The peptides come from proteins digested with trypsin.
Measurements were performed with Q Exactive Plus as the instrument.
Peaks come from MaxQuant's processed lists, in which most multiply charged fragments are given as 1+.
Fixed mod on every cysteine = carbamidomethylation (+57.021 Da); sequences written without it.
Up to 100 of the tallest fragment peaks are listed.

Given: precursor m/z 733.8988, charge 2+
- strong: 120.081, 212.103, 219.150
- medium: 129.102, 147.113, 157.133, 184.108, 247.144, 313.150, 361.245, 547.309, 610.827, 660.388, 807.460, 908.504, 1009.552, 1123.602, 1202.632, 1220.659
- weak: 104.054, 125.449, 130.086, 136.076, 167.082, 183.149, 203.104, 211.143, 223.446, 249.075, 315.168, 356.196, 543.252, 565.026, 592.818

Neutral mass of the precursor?
1465.783 Da, i.e. (m/z − 1.00728) × 2.

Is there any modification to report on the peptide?
Nope.

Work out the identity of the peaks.
F immonium at 120.081, y1-18 at 129.102, y1-17 at 130.086, y1 at 147.113, internal PN-28 at 184.108, internal TT at 203.104, internal PN at 212.103, a2 at 219.150, b2 at 247.144, internal PNT at 313.150, y3 at 361.245, y5 at 547.309, y11(2+) at 610.827, y6 at 660.388, y7 at 807.460, y8 at 908.504, y9 at 1009.552, y10 at 1123.602, y11-18 at 1202.632, y11 at 1220.659

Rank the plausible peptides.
{"FVPNTTFLADTIK": 0.99}

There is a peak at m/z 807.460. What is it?
The peak at m/z 807.460 is y7: the last 7 residues (FLADTIK), charge 1+.